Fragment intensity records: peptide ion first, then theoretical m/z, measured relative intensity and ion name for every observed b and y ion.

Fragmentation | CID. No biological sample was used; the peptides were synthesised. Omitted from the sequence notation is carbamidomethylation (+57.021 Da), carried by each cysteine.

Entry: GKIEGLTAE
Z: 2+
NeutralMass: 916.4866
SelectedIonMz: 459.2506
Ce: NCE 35
[148.060, 0.26] <y1>
[186.124, 0.06] <b2>
[219.098, 0.16] <y2>
[299.208, 0.05] <b3>
[320.145, 0.69] <y3>
[385.724, 0.11] <b8 2+>
[428.250, 0.48] <b4>
[430.740, 0.22] <y8 2+>
[433.229, 0.05] <y4>
[485.272, 0.04] <b5>
[490.251, 0.37] <y5>
[598.356, 1.00] <b6>
[619.293, 0.09] <y6>
[699.404, 0.22] <b7>
[732.377, 0.09] <y7>
[770.441, 0.44] <b8>
END

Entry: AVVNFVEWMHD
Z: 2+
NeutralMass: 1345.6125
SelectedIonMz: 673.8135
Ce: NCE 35
[270.181, 0.08] <b3>
[271.104, 0.15] <y2>
[384.224, 0.08] <b4>
[402.144, 0.14] <y3>
[482.205, 0.01] <y7 2+>
[531.293, 0.28] <b5>
[539.227, 0.05] <y8 2+>
[588.224, 1.00] <y4>
[607.295, 0.88] <b10 2+>
[630.361, 0.47] <b6>
[638.295, 0.04] <y10 2+>
[717.266, 0.63] <y5>
[759.404, 0.26] <b7>
[816.334, 0.81] <y6>
[945.483, 0.17] <b8>
[963.403, 0.37] <y7>
[1076.523, 0.18] <b9>
[1077.446, 0.58] <y8>
[1176.514, 0.33] <y9>
END

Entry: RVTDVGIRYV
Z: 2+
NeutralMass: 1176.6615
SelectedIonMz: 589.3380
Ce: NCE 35
[281.150, 0.02] <y2>
[357.224, 0.01] <b3>
[437.251, 0.01] <y3>
[449.267, 0.22] <b8 2+>
[472.251, 1.00] <b4>
[530.799, 0.11] <b9 2+>
[550.335, 0.01] <y4>
[571.320, 0.06] <b5>
[607.356, 0.10] <y5>
[628.341, 0.05] <b6>
[706.425, 0.95] <y6>
[741.425, 0.06] <b7>
[821.452, 0.02] <y7>
[922.499, 0.04] <y8>
[1021.568, 0.05] <y9>
END

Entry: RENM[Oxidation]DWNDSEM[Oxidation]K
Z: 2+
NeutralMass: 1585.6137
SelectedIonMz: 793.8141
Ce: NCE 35
[294.148, 0.22] <y2>
[510.223, 0.67] <y4>
[662.256, 0.78] <b5>
[720.761, 0.22] <b11 2+>
[848.336, 0.11] <b6>
[925.372, 0.67] <y7>
[962.378, 0.11] <b7>
[1077.405, 1.00] <b8>
[1293.480, 0.44] <b10>
END